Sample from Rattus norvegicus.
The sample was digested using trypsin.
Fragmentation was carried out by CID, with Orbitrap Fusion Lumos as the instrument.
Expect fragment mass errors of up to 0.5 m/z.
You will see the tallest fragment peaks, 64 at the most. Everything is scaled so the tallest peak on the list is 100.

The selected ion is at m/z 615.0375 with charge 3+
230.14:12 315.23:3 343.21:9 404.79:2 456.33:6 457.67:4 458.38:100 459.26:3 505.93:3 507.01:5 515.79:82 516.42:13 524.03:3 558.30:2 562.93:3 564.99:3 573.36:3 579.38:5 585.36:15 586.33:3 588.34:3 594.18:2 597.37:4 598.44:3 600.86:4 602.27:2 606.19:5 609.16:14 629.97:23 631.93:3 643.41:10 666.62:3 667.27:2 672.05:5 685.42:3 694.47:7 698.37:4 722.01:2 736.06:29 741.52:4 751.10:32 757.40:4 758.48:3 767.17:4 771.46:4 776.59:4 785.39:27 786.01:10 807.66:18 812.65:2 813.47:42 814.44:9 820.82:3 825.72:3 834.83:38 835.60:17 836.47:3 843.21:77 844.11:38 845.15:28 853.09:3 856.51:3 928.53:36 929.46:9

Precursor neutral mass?
The neutral mass is 1842.091 Da, from (m/z − 1.00728) × 3.

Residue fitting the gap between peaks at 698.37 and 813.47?
The spacing of 115.10 matches aspartate (D), whose residue mass is 115.03.

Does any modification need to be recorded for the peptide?
Reportable modification: yes; a TMT 6/10/11-plex tag on the N-terminus and a TMT 6/10/11-plex tag on K7.

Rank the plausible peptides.
(tmt)-IIELDDK(tmt)GQVVR (99%)

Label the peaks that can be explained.
m/z 315.23: a1
m/z 343.21: b1
m/z 456.33: b2
m/z 458.38: y6^2
m/z 515.79: y7^2
m/z 558.30: y5
m/z 573.36: y8^2
m/z 585.36: b3
m/z 586.33: b3 M+1
m/z 609.16: precursor-18^3
m/z 629.97: y9^2
m/z 643.41: b7^2
m/z 672.05: b8^2
m/z 694.47: y10^2
m/z 698.37: b4
m/z 736.06: b9^2
m/z 751.10: y11^2
m/z 785.39: b10^2 or a5
m/z 813.47: b5
m/z 814.44: b5 M+1
m/z 834.83: b11^2
m/z 928.53: b6
m/z 929.46: b6 M+1

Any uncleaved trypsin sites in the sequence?
1 (after K7).

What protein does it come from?
Gamma-butyrobetaine dioxygenase (Bbox1, Q9QZU7), residues 277 to 288.

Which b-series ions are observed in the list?
b1, b2, b3, b4, b5, b6, b7, b8, b9 and b11.

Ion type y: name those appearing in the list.
y5, y6, y7, y8, y9, y10 and y11.